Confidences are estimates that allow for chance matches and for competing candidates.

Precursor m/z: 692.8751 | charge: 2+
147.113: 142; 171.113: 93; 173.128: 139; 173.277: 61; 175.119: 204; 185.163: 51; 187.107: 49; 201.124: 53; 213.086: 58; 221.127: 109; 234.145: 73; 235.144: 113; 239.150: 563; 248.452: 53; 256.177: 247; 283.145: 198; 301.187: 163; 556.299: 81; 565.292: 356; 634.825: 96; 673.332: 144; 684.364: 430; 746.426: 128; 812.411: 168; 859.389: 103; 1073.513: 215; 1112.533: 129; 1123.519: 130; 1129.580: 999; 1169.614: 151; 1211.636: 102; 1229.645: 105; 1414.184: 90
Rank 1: no reliable match

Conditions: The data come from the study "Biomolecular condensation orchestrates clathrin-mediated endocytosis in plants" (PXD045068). Material from Arabidopsis thaliana was analysed. PSB-D Arabidopsis cell suspension cultures expressing AtEH1-linker-TurboID; biotinylated proteins streptavidin-enriched and digested; LC-MS/MS on Q Exactive; Mascot search; enrichment scored against unrelated-bait TurboID datasets. Experimental condition: strain: PSB-D; material: cell suspension culture. Proteins were subjected to digestion with trypsin. Mass spectrometer: Q Exactive.